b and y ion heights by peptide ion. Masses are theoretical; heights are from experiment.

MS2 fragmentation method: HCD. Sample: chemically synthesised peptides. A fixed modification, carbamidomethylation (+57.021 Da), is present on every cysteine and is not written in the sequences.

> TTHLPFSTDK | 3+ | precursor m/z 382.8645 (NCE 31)
  450.2195: 1.00 y4
  340.1616: 0.70 b3
  262.1397: 0.51 y2
  453.2456: 0.46 b4
  147.1128: 0.37 y1
  363.1874: 0.35 y3
  597.2878: 0.30 y5
  694.3406: 0.29 y6
  347.6740: 0.11 y6²⁺
  550.2984: 0.11 b5
  807.4247: 0.08 y7
  275.6528: 0.05 b5²⁺
  523.2693: 0.03 y9²⁺
  472.7455: 0.03 y8²⁺
  225.6134: 0.03 y4²⁺
  227.1264: 0.02 b4²⁺
  203.1026: 0.02 b2
  697.3668: 0.02 b6
  182.0974: 0.01 y3²⁺

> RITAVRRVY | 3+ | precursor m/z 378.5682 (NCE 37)
  442.2773: 1.00 b4
  371.2401: 0.75 b3
  270.1924: 0.62 b2
  489.2982: 0.54 y8²⁺
  432.7561: 0.42 y7²⁺
  349.2270: 0.36 b6²⁺
  182.0812: 0.35 y1
  437.2507: 0.28 y3
  541.3456: 0.21 b5
  427.2776: 0.12 b7²⁺
  697.4468: 0.08 b6
  382.2323: 0.06 y6²⁺
  281.1496: 0.04 y2
  186.1237: 0.04 b3²⁺
  864.5050: 0.03 y7
  346.7137: 0.03 y5²⁺
  593.3518: 0.02 y4
  476.8118: 0.02 b8²⁺
  977.5891: 0.01 y8
  692.4202: 0.01 y5

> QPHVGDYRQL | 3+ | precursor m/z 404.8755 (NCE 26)
  751.3734: 1.00 y6
  579.3250: 0.76 y4
  694.3519: 0.34 y5
  416.2616: 0.29 y3
  494.2540: 0.21 y8²⁺
  850.4418: 0.20 y7
  542.7803: 0.18 y9²⁺
  132.1019: 0.15 y1
  363.1775: 0.11 b3
  477.2330: 0.09 b8²⁺
  425.7245: 0.07 y7²⁺
  541.2623: 0.05 b9²⁺
  987.5007: 0.03 y8
  290.1661: 0.02 y4²⁺
  260.1605: 0.02 y2
  347.6796: 0.02 y5²⁺
  260.1373: 0.01 b5²⁺
  226.1186: 0.01 b2

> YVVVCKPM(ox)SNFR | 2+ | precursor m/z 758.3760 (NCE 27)
  767.3505: 1.00 y6
  627.3101: 0.79 y10²⁺
  263.1390: 0.78 b2
  362.2074: 0.65 b3
  1055.4761: 0.63 y8
  577.7759: 0.41 y9²⁺
  1154.5446: 0.33 y9
  895.4454: 0.28 y7
  523.2623: 0.26 y4
  1253.6129: 0.25 y10
  528.2417: 0.21 y8²⁺
  461.2758: 0.18 b4
  621.3065: 0.15 b5
  676.8443: 0.14 y11²⁺
  175.1190: 0.12 y1
  448.2263: 0.06 y7²⁺